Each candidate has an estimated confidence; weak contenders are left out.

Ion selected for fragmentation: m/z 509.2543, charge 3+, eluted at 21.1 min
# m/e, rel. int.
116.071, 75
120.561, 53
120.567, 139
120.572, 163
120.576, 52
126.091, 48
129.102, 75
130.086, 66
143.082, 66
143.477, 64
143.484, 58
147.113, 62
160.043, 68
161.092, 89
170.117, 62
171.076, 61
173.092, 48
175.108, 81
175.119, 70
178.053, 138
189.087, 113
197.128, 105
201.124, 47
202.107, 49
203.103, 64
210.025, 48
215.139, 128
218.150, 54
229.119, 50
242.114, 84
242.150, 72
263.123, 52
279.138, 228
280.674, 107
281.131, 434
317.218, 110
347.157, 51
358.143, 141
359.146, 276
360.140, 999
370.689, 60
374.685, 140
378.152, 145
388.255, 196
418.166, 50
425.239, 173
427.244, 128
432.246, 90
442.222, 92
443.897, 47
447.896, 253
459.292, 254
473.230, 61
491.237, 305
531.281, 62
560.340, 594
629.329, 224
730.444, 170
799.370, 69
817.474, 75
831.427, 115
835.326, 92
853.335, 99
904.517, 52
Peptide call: STASQM[+15.9949]SSGITAAK[+42.0106]K (prob. 0.90)
Mods: oxidation on M6 and acetylation on K14
Chemical formula: C61H108N18O25S
Theoretical neutral mass: 1524.7454 Da
Intensity explained: 29%
Bond coverage: 11 of 14
Species: Caenorhabditis elegans
Measured neutral mass: 1524.741 Da
Assigned peaks:
- 560.340: y5
- 459.292: y4
- 388.255: y3
- 730.444: y7
- 189.087: b2
- 317.218: y2
- 280.674: y5^2
- 853.335: b9
- 835.326: b9-H2O
- 161.092: a2
- 242.114: b3-H2O
- 817.474: y8
- 129.102: y1-H2O
- 130.086: y1-NH3
- 147.113: y1
- 171.076: b2-H2O
- 904.517: y9
- 347.157: b4
- 126.091: imm(K(ac)-NH3)

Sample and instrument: The material is from Caenorhabditis elegans. Recorded for this sample: treatment: BS3 cross-linking; dose: 0.5 mM BS3; extract: in-gel trypsin digest of cross-linked bands. Proteolysis was carried out with trypsin. Recorded on Orbitrap Ascend.